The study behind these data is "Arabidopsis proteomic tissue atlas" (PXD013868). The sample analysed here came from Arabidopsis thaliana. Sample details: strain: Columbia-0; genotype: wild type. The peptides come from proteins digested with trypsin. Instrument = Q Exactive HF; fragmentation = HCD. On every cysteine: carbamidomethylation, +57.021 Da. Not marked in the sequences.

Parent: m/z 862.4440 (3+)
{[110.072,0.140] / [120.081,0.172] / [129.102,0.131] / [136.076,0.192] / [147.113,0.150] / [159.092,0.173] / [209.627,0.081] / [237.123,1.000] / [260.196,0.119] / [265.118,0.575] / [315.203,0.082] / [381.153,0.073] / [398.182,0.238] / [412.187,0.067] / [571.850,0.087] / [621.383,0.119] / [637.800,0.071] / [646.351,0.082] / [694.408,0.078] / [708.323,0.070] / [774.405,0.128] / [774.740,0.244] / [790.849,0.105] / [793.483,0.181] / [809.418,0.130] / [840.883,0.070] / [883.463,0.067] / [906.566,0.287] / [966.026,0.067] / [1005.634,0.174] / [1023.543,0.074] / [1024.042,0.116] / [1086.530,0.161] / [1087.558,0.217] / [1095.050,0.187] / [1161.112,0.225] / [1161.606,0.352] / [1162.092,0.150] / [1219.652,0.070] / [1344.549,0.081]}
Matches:
#1 TYFGADSEEKTDVHVIVASLYLK [0.99]
PTMs: none
Calculated mass: 2584.3061 Da
Precursor error: +1.6 ppm
Explained intensity: 72%
Cleavages seen: 12 of 22
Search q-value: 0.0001
Peak annotations: [(147.113, "y1"), (260.196, "y2"), (694.408, "y6"), (793.483, "y7"), (906.566, "y8"), (1005.634, "y9"), (571.850, "y10 2+"), (621.383, "y11 2+"), (966.026, "y17 2+"), (1023.543, "y18 2+"), (1161.112, "y21 2+"), (774.405, "y21 3+"), (265.118, "b2"), (412.187, "b3"), (1344.549, "b12"), (790.849, "b14 2+"), (129.102, "y1-H2O"), (237.123, "a2"), (110.072, "imm. H"), (120.081, "imm. F"), (136.076, "imm. Y"), (774.740, "y21 3+ isotope"), (1024.042, "y18 2+ isotope"), (1161.606, "y21 2+ isotope")]